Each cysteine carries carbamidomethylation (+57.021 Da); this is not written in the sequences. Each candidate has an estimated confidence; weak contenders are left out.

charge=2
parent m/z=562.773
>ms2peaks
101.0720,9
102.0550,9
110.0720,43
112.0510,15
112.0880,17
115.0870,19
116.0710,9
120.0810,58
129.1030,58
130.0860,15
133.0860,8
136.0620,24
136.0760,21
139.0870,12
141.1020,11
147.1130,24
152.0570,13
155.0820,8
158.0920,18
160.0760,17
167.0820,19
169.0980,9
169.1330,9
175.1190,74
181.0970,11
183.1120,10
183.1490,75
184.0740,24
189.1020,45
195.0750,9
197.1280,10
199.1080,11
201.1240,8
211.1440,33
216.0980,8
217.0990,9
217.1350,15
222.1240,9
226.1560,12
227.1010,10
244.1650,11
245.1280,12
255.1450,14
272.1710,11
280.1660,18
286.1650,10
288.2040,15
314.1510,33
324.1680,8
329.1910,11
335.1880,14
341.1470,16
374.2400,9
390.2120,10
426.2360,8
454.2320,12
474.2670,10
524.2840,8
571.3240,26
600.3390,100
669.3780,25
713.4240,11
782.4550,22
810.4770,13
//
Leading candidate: S(+79.97)FPLPENLK
Estimated probability: 99%
Modified residues: phosphorylation on S1 | Molecular formula: C49H78N11O17P | Calculated mass: 1123.5315 Da | Intensity explained: 30% | Bond coverage: 5 of 8 | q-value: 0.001 | Protein's organism: Neurospora crassa | Neutral mass: 1123.531 Da | Order taken from the database: S1-F2, P5-E6, N7-L8
Fragment ions: imm. E at 102.0550 | imm. F at 120.0810 | y1-H2O+ at 129.1030 | y1-NH3+ at 130.0860 | y1+ at 147.1130 | b2-H3PO4+ at 217.0990 | b3-H3PO4+ at 314.1510 | int PEN at 341.1470 | y3+ at 374.2400 | int LPEN at 454.2320 | y5+ at 600.3390 | y6+ at 713.4240 | y7+ at 810.4770

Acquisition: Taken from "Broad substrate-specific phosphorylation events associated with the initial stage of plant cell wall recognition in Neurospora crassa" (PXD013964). The biological material was derived from Neurospora crassa. Conditions of this sample: strain: FGSC 2489; genotype: wild type; medium: Vogel's salts, pre-grown on 2% sucrose; treatment: D-xylose; dose: 2 mM; time: 2 minute; extract: IMAC phosphopeptide enrichment. Protease: trypsin. The peptides were measured on Q Exactive.